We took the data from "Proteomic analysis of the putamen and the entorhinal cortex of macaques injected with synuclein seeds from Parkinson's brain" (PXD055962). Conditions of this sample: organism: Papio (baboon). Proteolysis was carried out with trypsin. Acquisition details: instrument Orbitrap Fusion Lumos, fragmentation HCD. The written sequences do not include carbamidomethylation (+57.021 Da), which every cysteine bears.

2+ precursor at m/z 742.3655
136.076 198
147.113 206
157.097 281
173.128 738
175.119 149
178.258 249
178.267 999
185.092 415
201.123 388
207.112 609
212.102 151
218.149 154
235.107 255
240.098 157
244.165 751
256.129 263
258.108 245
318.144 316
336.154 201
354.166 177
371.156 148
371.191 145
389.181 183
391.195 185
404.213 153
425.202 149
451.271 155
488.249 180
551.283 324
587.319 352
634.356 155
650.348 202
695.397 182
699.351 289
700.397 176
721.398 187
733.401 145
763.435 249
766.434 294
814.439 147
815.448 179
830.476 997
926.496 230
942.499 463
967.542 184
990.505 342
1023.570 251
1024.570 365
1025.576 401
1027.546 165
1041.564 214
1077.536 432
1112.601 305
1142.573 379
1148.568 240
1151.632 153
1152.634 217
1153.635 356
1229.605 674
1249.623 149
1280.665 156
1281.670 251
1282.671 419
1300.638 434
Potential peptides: {"SFTASCPVSGFVPK": "near certain, 99%"}
Modified residues: only the fixed ones
Elemental formula: C67H102N16O20S
Precursor error: -0.8 ppm
Intensity explained: 29%
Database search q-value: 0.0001
Observed mass: 1482.716 Da
Residues whose order the peaks leave open: S1-F2, P7-V8, S9-V12
Interpreted peaks:
- 147.113: y1
- 207.112: a2
- 235.107: b2
- 244.165: y2
- 318.144: b3-H2O
- 336.154: b3
- 389.181: b4-H2O
- 391.195: int(VSGF)
- 488.249: int(PVSGF)
- 587.319: int(PVSGFV)
- 634.356: y6
- 830.476: y8
- 990.505: y9
- 1077.536: y10
- 1148.568: y11
- 1249.623: y12
Probable second peptide in the scan: SPASDTYIVFGEAK (2+), giving b2 185.092, y2 218.149, b3 256.129, y4 404.213, y5 551.283, y6 650.348, y7 763.435, y8 926.496, y9 1027.546, y10 1142.573, y11 1229.605, y12 1300.638